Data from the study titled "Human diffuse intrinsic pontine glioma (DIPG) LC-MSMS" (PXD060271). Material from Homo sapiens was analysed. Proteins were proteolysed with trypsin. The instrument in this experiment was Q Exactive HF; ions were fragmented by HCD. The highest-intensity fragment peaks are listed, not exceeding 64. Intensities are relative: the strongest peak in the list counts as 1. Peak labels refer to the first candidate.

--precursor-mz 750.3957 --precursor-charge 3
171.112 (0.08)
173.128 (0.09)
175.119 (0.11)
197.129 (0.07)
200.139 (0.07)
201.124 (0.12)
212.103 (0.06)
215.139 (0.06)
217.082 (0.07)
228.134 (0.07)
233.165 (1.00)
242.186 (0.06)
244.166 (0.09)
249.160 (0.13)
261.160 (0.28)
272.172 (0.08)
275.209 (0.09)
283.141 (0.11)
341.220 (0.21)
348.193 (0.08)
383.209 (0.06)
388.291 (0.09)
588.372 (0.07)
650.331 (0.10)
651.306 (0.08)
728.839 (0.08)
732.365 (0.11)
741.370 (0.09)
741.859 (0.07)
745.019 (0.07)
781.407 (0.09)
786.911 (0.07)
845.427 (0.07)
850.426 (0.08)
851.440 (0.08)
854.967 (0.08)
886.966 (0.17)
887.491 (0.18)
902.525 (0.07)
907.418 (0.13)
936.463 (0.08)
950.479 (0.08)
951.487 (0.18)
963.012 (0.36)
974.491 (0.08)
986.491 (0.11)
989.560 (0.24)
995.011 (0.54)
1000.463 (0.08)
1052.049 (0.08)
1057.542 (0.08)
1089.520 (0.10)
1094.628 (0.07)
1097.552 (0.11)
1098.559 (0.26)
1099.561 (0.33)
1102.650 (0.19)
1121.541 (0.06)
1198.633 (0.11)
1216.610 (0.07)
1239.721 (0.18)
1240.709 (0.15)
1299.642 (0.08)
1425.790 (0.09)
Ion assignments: 275.209 = y(2), 388.291 = y(3), 588.372 = y(5), 902.525 = y(8), 989.560 = y(9), 1102.650 = y(10), 1239.721 = y(11), 1425.790 = y(12), 786.911 = y(13)++, 886.966 = y(15)++, 951.487 = y(16)++, 995.011 = y(17)++, 261.160 = b(2), 348.193 = b(3), 1052.049 = b(18)++, 963.012 = y(17)-CH4SO++, 986.491 = y(17)-NH3++, 233.165 = a(2), 171.112 = internal VA, 173.128 = internal LS-CO, 200.139 = internal QV-CO, 201.124 = internal LS, 217.082 = internal SE, 228.134 = internal QV, 242.186 = internal LK
ID: FLSESLM(ox)WHISSQVAELKK
Estimated confidence: 99%
PTMs: oxidation on M7
Theoretical neutral mass: 2248.1562 Da
Mass error: +4.0 ppm
Backbone bonds with an ion: 13 of 18
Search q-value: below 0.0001
Source protein: Nck-associated protein 1 (NCKAP1, Q9Y2A7)
Observed mass: 2248.165 Da